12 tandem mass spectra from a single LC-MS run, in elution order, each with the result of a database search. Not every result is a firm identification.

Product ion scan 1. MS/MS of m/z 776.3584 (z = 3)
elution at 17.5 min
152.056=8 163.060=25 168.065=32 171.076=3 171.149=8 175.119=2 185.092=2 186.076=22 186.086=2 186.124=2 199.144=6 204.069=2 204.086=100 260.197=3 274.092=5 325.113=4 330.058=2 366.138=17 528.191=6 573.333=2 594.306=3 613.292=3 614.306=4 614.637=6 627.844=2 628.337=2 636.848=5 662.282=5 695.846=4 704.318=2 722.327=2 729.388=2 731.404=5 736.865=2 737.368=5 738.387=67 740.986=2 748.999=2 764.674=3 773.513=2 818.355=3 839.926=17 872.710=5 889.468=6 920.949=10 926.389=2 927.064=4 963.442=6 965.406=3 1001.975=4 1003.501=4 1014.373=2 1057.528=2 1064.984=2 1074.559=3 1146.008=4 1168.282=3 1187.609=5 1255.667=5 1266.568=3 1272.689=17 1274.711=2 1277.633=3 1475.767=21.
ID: VVANGTGTQGQLK carrying about 1054 Da of N-glycan of unsettled composition
Reliability: 0.90
Identified fragments: 260.197 is y2, 573.333 is y5, 731.404 is y7, 889.468 is y9, 1003.501 is y10, 1074.559 is y11, 199.144 is b2, 1057.528 is y11-NH3, 171.149 is a2, 168.065 is ox HexNAc-2H2O, 186.076 is ox HexNAc-H2O, 204.086 is ox HexNAc, 366.138 is ox HexHexNAc, 528.191 is ox Hex2HexNAc, 614.306 is Y3 3+, 636.848 is Y0 2+, 722.327 is Y5 3+, 738.387 is Y1 2+, 839.926 is Y2 2+, 920.949 is Y3 2+, 1001.975 is Y4 2+, 1272.689 is Y0, 1475.767 is Y1, 186.086 is AN internal, 614.637 is Y3 3+ M+1

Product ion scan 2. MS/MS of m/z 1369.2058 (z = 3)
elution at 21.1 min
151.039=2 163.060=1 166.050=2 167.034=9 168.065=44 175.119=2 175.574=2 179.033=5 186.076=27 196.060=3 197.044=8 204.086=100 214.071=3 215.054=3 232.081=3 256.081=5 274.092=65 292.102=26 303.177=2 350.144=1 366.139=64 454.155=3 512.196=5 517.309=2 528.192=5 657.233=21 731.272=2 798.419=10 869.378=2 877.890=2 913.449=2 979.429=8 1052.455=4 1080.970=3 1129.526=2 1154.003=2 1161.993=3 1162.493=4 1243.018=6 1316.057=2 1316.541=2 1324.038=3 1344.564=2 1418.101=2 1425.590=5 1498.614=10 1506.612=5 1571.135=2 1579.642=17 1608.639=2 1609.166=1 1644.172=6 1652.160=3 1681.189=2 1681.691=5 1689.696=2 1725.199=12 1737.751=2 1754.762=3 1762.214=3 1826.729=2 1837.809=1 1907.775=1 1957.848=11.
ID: GYYN(+2350.83)QSEDGSHTLQR
Reliability: 0.90
Identified fragments: 175.119 is y1, 303.177 is y2, 517.309 is y4, 798.419 is y7, 913.449 is y8, 1129.526 is y10, 168.065 is ox HexNAc-2H2O, 186.076 is ox HexNAc-H2O, 204.086 is ox HexNAc, 274.092 is ox NeuAc-H2O, 292.102 is ox NeuAc, 366.139 is ox HexHexNAc, 512.196 is ox HexHexNAcFuc, 528.192 is ox Hex2HexNAc, 657.233 is ox HexHexNAcNeuAc, 877.890 is Y0 2+, 979.429 is Y1 2+, 1052.455 is Y1+Fuc 2+, 1080.970 is Y2 2+, 1154.003 is Y2+Fuc 2+, 1161.993 is Y3 2+, 1243.018 is Y4 2+, 1324.038 is Y5 2+, 1754.762 is Y0, 1957.848 is Y1, 1162.493 is Y3 2+ M+1

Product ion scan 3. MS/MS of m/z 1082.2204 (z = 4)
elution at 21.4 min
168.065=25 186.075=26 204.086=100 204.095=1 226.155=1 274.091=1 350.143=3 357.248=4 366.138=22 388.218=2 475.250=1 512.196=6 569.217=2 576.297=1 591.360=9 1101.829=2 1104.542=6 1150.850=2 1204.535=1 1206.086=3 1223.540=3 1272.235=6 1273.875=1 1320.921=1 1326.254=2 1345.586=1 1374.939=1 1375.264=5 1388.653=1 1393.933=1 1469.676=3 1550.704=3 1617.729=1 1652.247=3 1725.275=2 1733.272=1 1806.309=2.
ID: no confident match

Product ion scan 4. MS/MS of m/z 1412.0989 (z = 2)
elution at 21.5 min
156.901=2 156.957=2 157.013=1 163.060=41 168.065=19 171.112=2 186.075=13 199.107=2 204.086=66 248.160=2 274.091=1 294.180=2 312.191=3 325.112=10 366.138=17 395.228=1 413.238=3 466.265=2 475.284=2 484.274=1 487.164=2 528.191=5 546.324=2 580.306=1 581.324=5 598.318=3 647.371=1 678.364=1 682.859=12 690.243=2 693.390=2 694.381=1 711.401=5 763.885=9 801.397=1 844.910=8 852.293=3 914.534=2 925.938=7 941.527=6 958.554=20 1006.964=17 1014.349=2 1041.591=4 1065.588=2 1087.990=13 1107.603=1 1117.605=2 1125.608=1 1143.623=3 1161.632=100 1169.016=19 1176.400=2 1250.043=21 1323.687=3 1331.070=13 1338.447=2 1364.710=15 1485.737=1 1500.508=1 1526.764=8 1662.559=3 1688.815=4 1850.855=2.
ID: TPLTAN(+1864.63)ITK
Reliability: 0.90
Identified fragments: 248.160 is y2, 475.284 is y4, 546.324 is y5, 647.371 is y6, 199.107 is b2, 312.191 is b3, 413.238 is b4, 484.274 is b5, 598.318 is b6, 711.401 is b7, 294.180 is b3-H2O, 395.228 is b4-H2O, 466.265 is b5-H2O, 580.306 is b6-H2O, 693.390 is b7-H2O, 694.381 is b7-NH3, 171.112 is a2, 168.065 is ox HexNAc-2H2O, 186.075 is ox HexNAc-H2O, 204.086 is ox HexNAc, 366.138 is ox HexHexNAc, 528.191 is ox Hex2HexNAc, 581.324 is Y1 2+, 682.859 is Y2 2+, 763.885 is Y3 2+, 844.910 is Y4 2+, 925.938 is Y5 2+, 958.554 is Y0, 1161.632 is Y1, 1364.710 is Y2, 1526.764 is Y3, 1688.815 is Y4, 1850.855 is Y5

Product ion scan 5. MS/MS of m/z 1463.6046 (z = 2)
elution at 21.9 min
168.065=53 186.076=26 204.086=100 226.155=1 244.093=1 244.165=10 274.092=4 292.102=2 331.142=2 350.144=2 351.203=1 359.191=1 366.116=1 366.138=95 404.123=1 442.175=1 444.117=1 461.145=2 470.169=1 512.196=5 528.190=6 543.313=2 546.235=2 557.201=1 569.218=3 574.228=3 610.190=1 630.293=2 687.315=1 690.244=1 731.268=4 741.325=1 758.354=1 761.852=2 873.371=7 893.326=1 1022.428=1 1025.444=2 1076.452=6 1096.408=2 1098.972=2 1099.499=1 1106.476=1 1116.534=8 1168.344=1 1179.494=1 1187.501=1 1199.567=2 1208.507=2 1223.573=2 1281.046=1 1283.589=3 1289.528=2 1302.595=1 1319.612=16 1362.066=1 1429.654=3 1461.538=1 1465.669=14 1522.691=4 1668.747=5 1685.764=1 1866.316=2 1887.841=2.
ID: NEC(+57.02)GILADPK carrying about 1810 Da of N-glycan of unsettled composition
Reliability: 0.90
Identified fragments: 244.165 is y2, 359.191 is y3, 543.313 is y5, 244.093 is b2, 404.123 is b3, 461.145 is b4, 574.228 is b5, 687.315 is b6, 758.354 is b7, 873.371 is b8, 226.155 is y2-H2O, 444.117 is b4-NH3, 557.201 is b5-NH3, 741.325 is b7-NH3, 546.235 is a5, 168.065 is ox HexNAc-2H2O, 186.076 is ox HexNAc-H2O, 204.086 is ox HexNAc, 366.138 is ox HexHexNAc, 512.196 is ox HexHexNAcFuc, 528.190 is ox Hex2HexNAc, 761.852 is Y2 2+, 1116.534 is Y0, 1319.612 is Y1, 1465.669 is Y1+Fuc, 1522.691 is Y2, 1668.747 is Y2+Fuc, 331.142 is C(+57.02)GI internal

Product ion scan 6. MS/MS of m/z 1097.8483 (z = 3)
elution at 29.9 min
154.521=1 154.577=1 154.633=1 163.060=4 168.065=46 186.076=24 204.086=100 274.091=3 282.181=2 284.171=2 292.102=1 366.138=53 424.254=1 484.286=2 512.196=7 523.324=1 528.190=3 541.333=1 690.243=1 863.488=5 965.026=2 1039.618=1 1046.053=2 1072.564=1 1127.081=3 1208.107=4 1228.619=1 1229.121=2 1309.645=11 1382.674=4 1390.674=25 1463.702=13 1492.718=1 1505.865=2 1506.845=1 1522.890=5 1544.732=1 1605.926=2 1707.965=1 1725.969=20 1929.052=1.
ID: VVTVAALGTNISIHK with an N-glycan of about 1769 Da, composition not settled
Reliability: 0.90
Identified fragments: 284.171 is y2, 484.286 is y4, 541.333 is b6, 1039.618 is b11, 282.181 is b3-H2O, 523.324 is b6-H2O, 168.065 is ox HexNAc-2H2O, 186.076 is ox HexNAc-H2O, 204.086 is ox HexNAc, 366.138 is ox HexHexNAc, 512.196 is ox HexHexNAcFuc, 528.190 is ox Hex2HexNAc, 863.488 is Y1 2+, 965.026 is Y2 2+, 1046.053 is Y3 2+, 1127.081 is Y4 2+, 1208.107 is Y5 2+, 1522.890 is Y0, 1725.969 is Y1, 1929.052 is Y2

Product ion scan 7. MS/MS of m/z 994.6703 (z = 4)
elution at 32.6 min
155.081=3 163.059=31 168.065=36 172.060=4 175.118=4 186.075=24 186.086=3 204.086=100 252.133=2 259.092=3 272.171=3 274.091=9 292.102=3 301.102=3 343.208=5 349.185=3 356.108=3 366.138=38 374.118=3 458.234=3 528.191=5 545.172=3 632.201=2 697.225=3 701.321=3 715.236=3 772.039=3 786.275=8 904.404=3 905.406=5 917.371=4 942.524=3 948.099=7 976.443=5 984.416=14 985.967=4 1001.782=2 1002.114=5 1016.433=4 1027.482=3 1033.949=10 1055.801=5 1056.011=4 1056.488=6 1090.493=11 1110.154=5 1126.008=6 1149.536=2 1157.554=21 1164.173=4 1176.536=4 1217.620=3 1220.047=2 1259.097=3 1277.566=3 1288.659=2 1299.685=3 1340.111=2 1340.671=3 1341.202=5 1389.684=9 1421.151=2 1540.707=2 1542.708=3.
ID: GQFQTFNASYDTINLHVR, glycosylated (about 1865 Da of glycan, composition uncertain)
Reliability: 0.90
Identified fragments: 175.118 is y1, 1217.620 is y10, 1288.659 is y11, 186.086 is b2, 168.065 is ox HexNAc-2H2O, 186.075 is ox HexNAc-H2O, 204.086 is ox HexNAc, 366.138 is ox HexHexNAc, 528.191 is ox Hex2HexNAc, 772.039 is Y1 3+, 1001.782 is Y5 3+, 1056.011 is Y0 2+, 1157.554 is Y1 2+, 1259.097 is Y2 2+, 1340.111 is Y3 2+, 1421.151 is Y4 2+, 1002.114 is Y5 3+ M+1

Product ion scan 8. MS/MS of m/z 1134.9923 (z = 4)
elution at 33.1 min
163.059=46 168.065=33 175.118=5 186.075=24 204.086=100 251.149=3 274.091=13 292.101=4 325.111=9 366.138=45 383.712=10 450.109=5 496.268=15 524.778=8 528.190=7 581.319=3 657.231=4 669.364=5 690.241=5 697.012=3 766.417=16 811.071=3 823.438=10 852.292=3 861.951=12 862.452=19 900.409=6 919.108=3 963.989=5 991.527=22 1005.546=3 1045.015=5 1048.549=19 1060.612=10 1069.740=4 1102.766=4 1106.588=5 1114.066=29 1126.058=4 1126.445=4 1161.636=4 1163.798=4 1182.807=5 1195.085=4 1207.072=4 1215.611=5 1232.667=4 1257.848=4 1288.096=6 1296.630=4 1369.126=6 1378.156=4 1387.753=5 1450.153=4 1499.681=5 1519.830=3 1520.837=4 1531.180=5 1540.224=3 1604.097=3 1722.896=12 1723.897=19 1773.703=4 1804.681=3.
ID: HLN(+2512.88)ASNPTEPATIIFTAAR
Reliability: 0.90
Identified fragments: 175.118 is y1, 1060.612 is y10, 1387.753 is y13, 251.149 is b2, 168.065 is ox HexNAc-2H2O, 186.075 is ox HexNAc-H2O, 204.086 is ox HexNAc, 274.091 is ox NeuAc-H2O, 292.101 is ox NeuAc, 366.138 is ox HexHexNAc, 528.190 is ox Hex2HexNAc, 657.231 is ox HexHexNAcNeuAc, 1114.066 is Y1 2+, 1215.611 is Y2 2+, 1296.630 is Y3 2+

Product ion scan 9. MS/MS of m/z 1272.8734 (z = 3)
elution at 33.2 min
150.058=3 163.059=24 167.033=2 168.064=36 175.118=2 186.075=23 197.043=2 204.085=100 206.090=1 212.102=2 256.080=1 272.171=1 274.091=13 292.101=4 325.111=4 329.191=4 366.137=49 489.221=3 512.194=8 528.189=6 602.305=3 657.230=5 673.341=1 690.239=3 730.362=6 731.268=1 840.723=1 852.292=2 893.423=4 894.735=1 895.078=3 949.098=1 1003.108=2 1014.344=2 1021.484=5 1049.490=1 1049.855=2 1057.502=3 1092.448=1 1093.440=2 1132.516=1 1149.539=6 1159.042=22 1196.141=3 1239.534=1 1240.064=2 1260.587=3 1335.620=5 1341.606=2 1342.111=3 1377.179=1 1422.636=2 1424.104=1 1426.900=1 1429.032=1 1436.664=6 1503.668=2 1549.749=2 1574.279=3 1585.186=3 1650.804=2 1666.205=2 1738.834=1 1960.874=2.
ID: VYNSTLTWQQYGALC(+57.02)GPR with an N-glycan of about 1703 Da, composition not settled
Reliability: 0.90
Identified fragments: 175.118 is y1, 272.171 is y2, 329.191 is y3, 489.221 is y4, 602.305 is y5, 673.341 is y6, 730.362 is y7, 893.423 is y8, 1021.484 is y9, 1149.539 is y10, 1335.620 is y11, 1436.664 is y12, 1549.749 is y13, 1650.804 is y14, 1132.516 is y10-NH3, 168.064 is ox HexNAc-2H2O, 186.075 is ox HexNAc-H2O, 204.085 is ox HexNAc, 366.137 is ox HexHexNAc, 528.189 is ox Hex2HexNAc, 840.723 is Y2 3+, 894.735 is Y3 3+, 1057.502 is Y0 2+, 1159.042 is Y1 2+, 1260.587 is Y2 2+, 1341.606 is Y3 2+, 1422.636 is Y4 2+, 1503.668 is Y5 2+, 1342.111 is Y3 2+ M+1

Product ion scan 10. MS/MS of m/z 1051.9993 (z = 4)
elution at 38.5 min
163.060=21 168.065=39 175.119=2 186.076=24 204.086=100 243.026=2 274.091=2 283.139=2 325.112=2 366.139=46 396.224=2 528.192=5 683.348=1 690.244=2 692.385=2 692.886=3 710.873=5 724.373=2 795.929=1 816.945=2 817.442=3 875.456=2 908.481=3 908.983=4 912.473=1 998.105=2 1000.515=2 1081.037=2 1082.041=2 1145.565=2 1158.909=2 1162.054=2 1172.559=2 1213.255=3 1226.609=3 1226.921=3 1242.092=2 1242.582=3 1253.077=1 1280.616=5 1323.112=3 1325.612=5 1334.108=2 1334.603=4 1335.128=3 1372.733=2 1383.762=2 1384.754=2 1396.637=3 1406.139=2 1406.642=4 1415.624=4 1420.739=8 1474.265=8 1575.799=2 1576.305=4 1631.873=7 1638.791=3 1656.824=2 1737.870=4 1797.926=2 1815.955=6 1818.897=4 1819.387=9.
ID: none found

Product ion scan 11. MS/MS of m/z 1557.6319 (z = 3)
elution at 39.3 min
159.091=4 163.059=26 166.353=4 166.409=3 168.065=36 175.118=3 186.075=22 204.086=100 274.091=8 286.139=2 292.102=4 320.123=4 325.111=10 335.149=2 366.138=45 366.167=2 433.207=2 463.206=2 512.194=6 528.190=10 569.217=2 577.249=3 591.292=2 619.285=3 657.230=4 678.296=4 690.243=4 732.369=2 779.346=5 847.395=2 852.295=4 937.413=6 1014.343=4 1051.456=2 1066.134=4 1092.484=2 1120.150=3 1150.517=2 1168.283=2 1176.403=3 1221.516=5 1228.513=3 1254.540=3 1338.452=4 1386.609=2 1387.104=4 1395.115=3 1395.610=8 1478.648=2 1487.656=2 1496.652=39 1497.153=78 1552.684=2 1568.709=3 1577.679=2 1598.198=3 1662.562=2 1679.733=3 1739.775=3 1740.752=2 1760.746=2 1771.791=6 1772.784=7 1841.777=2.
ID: FDGLWIDMNEPSSFVNGTTTNQC(+57.02)R plus an N-glycan near 1882 Da; its composition is open
Reliability: 0.90
Identified fragments: 175.118 is y1, 335.149 is y2, 463.206 is y3, 577.249 is y4, 678.296 is y5, 779.346 is y6, 937.413 is y8, 1051.456 is y9, 1150.517 is y10, 1568.709 is y14, 320.123 is b3, 433.207 is b4, 619.285 is b5, 732.369 is b6, 847.395 is b7, 1092.484 is b9, 1221.516 is b10, 1679.733 is y15-H2O, 591.292 is a5, 168.065 is ox HexNAc-2H2O, 186.075 is ox HexNAc-H2O, 204.086 is ox HexNAc, 274.091 is ox NeuAc-H2O, 292.102 is ox NeuAc, 366.138 is ox HexHexNAc, 512.194 is ox HexHexNAcFuc, 528.190 is ox Hex2HexNAc, 657.230 is ox HexHexNAcNeuAc, 1395.115 is Y0 2+, 1496.652 is Y1 2+, 1598.198 is Y2 2+, 286.139 is DGL internal, 159.091 is immonium W, 1395.610 is Y0 2+ M+1, 1497.153 is Y1 2+ M+1

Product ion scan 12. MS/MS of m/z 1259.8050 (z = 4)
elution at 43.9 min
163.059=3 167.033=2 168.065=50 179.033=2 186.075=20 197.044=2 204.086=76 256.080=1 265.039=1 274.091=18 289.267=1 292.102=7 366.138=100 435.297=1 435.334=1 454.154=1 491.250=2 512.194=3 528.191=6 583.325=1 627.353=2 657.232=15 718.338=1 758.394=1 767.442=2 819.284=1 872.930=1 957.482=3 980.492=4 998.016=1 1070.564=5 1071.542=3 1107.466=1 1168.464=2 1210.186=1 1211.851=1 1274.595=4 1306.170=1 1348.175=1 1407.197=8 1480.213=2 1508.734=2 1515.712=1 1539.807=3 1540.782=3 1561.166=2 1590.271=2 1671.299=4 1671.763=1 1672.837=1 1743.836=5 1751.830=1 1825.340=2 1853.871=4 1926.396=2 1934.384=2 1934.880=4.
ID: MATPLLMQALPMGALPQGPMQN(+2424.87)ATK as its M+1 isotope
Reliability: 0.90
Identified fragments: 1071.542 is y10, 1540.782 is y15, 627.353 is b6, 758.394 is b7, 957.482 is b9, 1070.564 is b10, 1539.807 is b15, 168.065 is ox HexNAc-2H2O, 186.075 is ox HexNAc-H2O, 204.086 is ox HexNAc, 274.091 is ox NeuAc-H2O, 292.102 is ox NeuAc, 366.138 is ox HexHexNAc, 512.194 is ox HexHexNAcFuc, 528.191 is ox Hex2HexNAc, 657.232 is ox HexHexNAcNeuAc, 1407.197 is Y1 2+, 1480.213 is Y1+Fuc 2+, 1508.734 is Y2 2+, 1751.830 is Y5 2+, 583.325 is PLLMQ internal

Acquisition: Proteins were proteolysed with trypsin. Ions fragmented via HCD.